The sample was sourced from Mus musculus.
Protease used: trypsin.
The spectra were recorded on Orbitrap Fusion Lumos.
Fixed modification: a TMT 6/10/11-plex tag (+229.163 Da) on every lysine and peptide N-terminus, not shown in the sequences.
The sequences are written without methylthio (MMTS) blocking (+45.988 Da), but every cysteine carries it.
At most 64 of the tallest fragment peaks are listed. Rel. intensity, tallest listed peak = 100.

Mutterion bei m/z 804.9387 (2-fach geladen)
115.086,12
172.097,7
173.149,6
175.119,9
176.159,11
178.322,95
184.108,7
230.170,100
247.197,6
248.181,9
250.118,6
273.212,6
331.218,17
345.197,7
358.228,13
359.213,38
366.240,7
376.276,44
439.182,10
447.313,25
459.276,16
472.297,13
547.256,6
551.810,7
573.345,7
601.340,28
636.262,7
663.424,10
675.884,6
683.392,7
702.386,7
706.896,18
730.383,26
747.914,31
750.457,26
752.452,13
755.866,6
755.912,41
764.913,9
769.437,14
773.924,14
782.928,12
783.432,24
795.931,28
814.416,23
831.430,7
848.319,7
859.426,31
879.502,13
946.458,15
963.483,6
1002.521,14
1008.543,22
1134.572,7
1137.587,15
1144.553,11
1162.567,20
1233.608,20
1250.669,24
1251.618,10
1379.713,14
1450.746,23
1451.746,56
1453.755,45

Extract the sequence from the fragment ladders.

Precursor neutral mass is 1607.863 Da (m/z 804.9387, charge state 2+).

Series: y; read from: C-terminus; start: water plus a proton (19.018):
y1 175.119: +156.101 = R
y? 750.457: +575.338 = an unresolved gap
y? 879.502: +129.045 = E
y? 1008.543: +129.041 = E
y? 1137.587: +129.044 = E
y? 1250.669: +113.082 = L/I
Remainder from the last y ion to MH+: 358.20 = E with the terminal +229.16

b series read N-terminus first; origin at a proton (1.007):
b1 359.213: +358.206 = E with the terminal +229.16
b2 472.297: +113.084 = L/I
b3 601.340: +129.043 = E
b4 730.383: +129.043 = E
b5 859.426: +129.043 = E

What the steps support is ELEEE(575.338 Da)R; they leave the rest open. L = Leu or Ile.

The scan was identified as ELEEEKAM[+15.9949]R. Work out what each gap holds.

575.338 Da is K[+229.1629]AM[+15.9949], whose residues add up to 575.330.
The whole peptide comes to 1607.859 Da, against 1607.863 measured.

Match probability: 0.98
Peak annotations: 175.119 y1+ | 750.457 y4+ | 879.502 y5+ | 1008.543 y6+ | 1137.587 y7+ | 1250.669 y8+ | 359.213 b1+ | 472.297 b2+ | 601.340 b3+ | 730.383 b4+ | 859.426 b5+ | 331.218 a1+ | 573.345 a3+ | 702.386 a4+ | 831.430 a5+ | 795.931 p-H2O++ | 230.170 tag ion